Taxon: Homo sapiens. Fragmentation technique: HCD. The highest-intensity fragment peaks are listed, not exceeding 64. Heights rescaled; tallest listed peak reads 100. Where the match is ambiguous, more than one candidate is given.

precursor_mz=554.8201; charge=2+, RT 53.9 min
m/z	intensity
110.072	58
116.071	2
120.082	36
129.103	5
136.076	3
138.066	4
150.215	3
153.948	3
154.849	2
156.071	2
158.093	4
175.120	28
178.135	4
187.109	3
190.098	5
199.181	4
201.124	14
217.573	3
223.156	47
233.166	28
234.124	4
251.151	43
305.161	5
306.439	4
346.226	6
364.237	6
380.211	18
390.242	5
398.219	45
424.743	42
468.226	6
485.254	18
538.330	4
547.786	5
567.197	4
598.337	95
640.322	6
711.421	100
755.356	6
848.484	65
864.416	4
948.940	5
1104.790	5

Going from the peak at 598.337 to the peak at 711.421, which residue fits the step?
Spacing 113.084 -> leucine or isoleucine (L/I), residue mass 113.084.

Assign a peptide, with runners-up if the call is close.
FIHILYFR (99%)

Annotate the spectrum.
175.12 (y1); 485.25 (y3); 598.34 (y4); 711.42 (y5); 848.48 (y6); 424.74 (y6++); 398.22 (b3); 158.09 (y1-NH3); 305.16 (y2-NH3); 468.23 (y3-NH3); 380.21 (b3-H2O); 233.17 (a2); 223.16 (internal IH-CO); 251.15 (internal IH); 364.24 (internal IHI); 390.24 (internal ILY); 110.07 (immonium H); 120.08 (immonium F); 136.08 (immonium Y)

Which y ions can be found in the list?
y1, y3, y4, y5 and y6.